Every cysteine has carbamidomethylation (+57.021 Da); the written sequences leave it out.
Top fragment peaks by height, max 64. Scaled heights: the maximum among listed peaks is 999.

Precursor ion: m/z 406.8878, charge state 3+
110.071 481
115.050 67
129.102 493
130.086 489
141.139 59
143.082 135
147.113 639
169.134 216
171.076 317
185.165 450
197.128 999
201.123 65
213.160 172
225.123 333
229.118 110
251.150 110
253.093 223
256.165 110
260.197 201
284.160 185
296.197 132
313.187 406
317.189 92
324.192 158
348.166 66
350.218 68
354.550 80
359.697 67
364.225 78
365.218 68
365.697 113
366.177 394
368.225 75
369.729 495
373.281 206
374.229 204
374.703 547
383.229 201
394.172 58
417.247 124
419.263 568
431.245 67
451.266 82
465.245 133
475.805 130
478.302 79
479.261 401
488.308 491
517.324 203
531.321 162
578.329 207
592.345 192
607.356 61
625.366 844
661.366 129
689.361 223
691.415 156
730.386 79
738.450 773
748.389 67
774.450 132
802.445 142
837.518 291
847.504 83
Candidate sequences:
1. ST(+79.97)LVLHDLLK (favoured, 75%)
2. S(+79.97)TLVLHDLLK (outside chance, 25%)
The site of the modification is ambiguous.
Neutral mass: 1217.642 Da
Peak assignments, assuming the first: imm H (110.071), y(1)-H2O (129.102), y(1)-NH3 (130.086), y(1) (147.113), b(2)-H3PO4 (171.076), int LV-CO (185.165), int DL-CO (201.123), int LV (213.160), int DL (229.118), int LH (251.150), int HD (253.093), y(2) (260.197), b(3)-H3PO4 (284.160), y(5)(2+) (313.187), b(6)-H3PO4(2+) (317.189), int VLH (350.218), b(6)(2+) (366.177), y(6)(2+) (369.729), y(3) (373.281), parent-H3PO4(3+) (374.229), b(7)-H3PO4(2+) (374.703), b(4)-H3PO4 (383.229), int T(+79.97)LV (394.172), y(7)(2+) (419.263), b(8)-H3PO4(2+) (431.245), int VLHD (465.245), y(8)(2+) (475.805), int LHDL (479.261), y(4) (488.308), y(9)-H3PO4(2+) (517.324), y(5)-H2O (607.356), y(5) (625.366), y(6) (738.450), y(7) (837.518)

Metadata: Experimental condition: run type: standard; material: synthetic phosphopeptide library; library pool: 1. No biological sample was used; the peptides were synthesised.